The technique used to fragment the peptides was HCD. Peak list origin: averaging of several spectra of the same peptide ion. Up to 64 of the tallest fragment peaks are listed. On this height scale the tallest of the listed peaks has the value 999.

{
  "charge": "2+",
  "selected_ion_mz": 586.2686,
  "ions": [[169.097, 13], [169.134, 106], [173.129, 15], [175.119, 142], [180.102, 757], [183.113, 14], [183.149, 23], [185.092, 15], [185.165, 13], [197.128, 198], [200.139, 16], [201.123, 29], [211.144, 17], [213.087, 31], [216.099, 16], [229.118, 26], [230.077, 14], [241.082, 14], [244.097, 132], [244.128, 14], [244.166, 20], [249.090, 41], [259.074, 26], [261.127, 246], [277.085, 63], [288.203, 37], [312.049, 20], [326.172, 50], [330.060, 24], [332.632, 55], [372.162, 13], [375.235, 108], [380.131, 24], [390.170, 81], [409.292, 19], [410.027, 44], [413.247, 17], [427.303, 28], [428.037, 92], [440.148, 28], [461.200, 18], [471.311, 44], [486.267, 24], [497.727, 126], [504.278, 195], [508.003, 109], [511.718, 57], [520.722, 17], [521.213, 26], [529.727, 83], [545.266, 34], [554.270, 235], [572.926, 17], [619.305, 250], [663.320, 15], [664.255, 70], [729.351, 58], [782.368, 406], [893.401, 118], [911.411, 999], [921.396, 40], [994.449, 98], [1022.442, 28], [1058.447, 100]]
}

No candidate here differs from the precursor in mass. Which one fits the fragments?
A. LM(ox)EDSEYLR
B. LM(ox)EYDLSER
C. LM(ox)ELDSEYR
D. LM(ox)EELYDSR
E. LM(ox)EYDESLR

LM(ox)EYDESLR, choice E. b and y ions matched to peaks: 8 for A, 9 for B, 8 for C, 7 for D and 11 for E.

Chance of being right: 99%
Annotated peaks:
173.129	internal SL-CO
175.119	y1+
183.113	internal SL-H2O
197.128	b2-CH4SO+
201.123	internal SL
244.128	y4-NH3++
249.090	internal M(ox)E-CO
259.074	internal M(ox)E-H2O
261.127	b2+
277.085	internal M(ox)E
288.203	y2+
326.172	b3-CH4SO+
372.162	b3-H2O+
375.235	y3+
390.170	b3+
440.148	internal M(ox)EY
486.267	y4-H2O+
497.727	y8-CH4SO++
504.278	y4+
520.722	y8-H2O++
521.213	y8-NH3++
529.727	y8++
554.270	precursor-CH4SO++
619.305	y5+
782.368	y6+
893.401	y7-H2O+
911.411	y7+
994.449	y8-CH4SO+
1058.447	y8+